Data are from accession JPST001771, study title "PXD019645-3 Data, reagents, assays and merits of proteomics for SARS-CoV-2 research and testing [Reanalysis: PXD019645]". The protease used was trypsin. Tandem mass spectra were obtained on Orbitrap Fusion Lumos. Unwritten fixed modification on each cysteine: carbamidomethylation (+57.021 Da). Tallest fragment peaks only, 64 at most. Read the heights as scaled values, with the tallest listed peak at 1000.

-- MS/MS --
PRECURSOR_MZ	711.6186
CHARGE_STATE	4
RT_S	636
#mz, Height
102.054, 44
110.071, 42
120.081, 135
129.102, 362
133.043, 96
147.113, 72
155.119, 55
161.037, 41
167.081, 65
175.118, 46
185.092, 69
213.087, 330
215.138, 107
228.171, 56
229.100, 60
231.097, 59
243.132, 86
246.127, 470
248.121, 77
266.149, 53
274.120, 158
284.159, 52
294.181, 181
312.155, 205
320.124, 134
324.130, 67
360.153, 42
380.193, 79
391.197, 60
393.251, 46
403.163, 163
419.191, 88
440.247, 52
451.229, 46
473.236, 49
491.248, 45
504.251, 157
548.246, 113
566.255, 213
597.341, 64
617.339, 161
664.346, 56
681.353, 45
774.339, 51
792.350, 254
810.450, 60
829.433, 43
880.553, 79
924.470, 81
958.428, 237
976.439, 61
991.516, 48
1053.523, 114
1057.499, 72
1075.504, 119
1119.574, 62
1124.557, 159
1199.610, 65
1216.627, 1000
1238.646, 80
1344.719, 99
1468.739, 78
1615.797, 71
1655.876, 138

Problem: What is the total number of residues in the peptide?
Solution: It contains 27 residues.

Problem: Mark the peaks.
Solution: 102.054 a1; 110.071 immonium H; 167.081 internal-PS-H2O; 175.118 y1; 185.092 internal-PS; 213.087 internal-DP; 215.138 a2; 228.171 internal-VK; 243.132 b2; 266.149 internal-PSV-H2O; 284.159 internal-PSV; 312.155 internal-PDV; 324.130 internal-HAD; 380.193 b3; 440.247 internal-PDVK; 451.229 b4; 504.251 y4; 548.246 b5-H2O; 566.255 b5; 617.339 y5; 664.346 y13-NH3(2+); 774.339 b7-H2O; 792.350 b7; 958.428 b9-H2O; 976.439 b9; 991.516 y9; 1057.499 b10-H2O; 1075.504 b10; 1119.574 y11; 1199.610 y12-NH3; 1216.627 y12; 1344.719 y13; 1655.876 y16

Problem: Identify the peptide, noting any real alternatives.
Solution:
  ELHADPEPSVIPDVKPGASSSLLSQNR - confident

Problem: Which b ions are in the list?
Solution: b2, b3, b4, b5, b7, b9 and b10.

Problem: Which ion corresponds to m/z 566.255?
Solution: m/z 566.255 is identified as b5, representing the first 5 residues (ELHAD), charge 1+.

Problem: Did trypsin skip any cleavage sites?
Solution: Zero missed sites.

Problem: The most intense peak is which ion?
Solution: The ion y12 gives the peak at m/z 1216.627; it corresponds to the last 12 residues (PGASSSLLSQNR), charge 1+.